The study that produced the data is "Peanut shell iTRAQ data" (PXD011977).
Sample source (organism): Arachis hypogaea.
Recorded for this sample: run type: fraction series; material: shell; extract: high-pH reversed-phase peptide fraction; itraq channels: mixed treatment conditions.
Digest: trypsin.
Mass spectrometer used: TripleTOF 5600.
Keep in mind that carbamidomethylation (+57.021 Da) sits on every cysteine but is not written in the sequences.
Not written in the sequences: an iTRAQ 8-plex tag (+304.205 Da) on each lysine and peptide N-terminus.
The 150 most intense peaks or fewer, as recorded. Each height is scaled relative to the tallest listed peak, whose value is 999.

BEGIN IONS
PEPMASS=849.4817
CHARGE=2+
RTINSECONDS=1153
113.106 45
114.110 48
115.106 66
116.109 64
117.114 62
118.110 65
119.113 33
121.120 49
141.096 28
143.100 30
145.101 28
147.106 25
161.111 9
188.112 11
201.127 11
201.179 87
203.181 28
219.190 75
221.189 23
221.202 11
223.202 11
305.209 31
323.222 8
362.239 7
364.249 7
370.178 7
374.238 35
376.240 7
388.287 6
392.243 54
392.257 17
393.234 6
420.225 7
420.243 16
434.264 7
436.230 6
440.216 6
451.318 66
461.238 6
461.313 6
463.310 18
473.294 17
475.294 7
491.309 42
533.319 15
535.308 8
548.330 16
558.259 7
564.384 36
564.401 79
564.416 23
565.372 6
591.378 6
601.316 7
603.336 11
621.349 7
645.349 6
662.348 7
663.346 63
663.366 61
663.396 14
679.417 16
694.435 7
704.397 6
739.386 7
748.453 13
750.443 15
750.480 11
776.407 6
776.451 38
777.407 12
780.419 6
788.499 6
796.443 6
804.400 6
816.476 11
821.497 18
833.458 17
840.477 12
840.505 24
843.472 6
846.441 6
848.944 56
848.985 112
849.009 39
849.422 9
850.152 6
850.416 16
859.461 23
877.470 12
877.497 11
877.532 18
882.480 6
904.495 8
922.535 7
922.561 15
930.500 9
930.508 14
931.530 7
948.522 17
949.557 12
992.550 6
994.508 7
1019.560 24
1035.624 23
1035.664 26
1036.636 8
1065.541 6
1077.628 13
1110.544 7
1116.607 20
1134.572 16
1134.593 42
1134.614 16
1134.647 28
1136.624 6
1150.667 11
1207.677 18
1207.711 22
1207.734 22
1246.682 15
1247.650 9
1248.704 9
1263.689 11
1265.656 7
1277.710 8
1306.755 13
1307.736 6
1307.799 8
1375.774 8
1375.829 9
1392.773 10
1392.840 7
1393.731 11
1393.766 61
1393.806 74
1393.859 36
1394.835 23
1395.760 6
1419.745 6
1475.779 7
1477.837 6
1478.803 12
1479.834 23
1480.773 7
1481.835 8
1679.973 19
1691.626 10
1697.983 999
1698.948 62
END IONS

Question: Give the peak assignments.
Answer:
- y(1) +K, 451.318
- y(2) +L, 564.401
- y(3) +D, 679.417
- y(4) +A, 750.480
- y(5) +A, 821.497
- y(6) +T, 922.561
- y(7) +L, 1035.624
- y(8) +D, 1150.667
- y(9) +G, 1207.677
- y(10) +V, 1306.755
- b(1) +S, 392.243
- b(2) +V, 491.309
- b(3) +G, 548.330
- b(4) +D, 663.366
- b(5) +L, 776.451
- b(6) +T, 877.497
- b(7) +A, 948.522
- b(8) +A, 1019.560
- b(9) +D, 1134.593
- b(2)-H2O, 473.294
- b(4)-H2O, 645.349
- b(7)-H2O, 930.508
- a(1), 364.249
- a(2), 463.310
- a(5), 748.453
- precursor-H2O++, 840.505
- precursor, 1697.983
- reporter, 113.106
- reporter, 114.110
- reporter, 115.106
- reporter, 116.109
- reporter, 117.114
- reporter, 118.110
- reporter, 119.113
- reporter, 121.120
- y(7) M+1, 1036.636

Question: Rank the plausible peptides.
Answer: SVGDLTAADLK
Match probability: 0.99
Alternative assignments: nothing close

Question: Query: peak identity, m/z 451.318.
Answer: The signal at m/z 451.318 is annotated y(1): the last residue (K), charge 1+.

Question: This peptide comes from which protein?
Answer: Phosphoglycerate kinase (Ahy_B08g090730, A0A444Y0K3), residues 88 to 98; the same sequence is also encoded elsewhere (other genes: 1).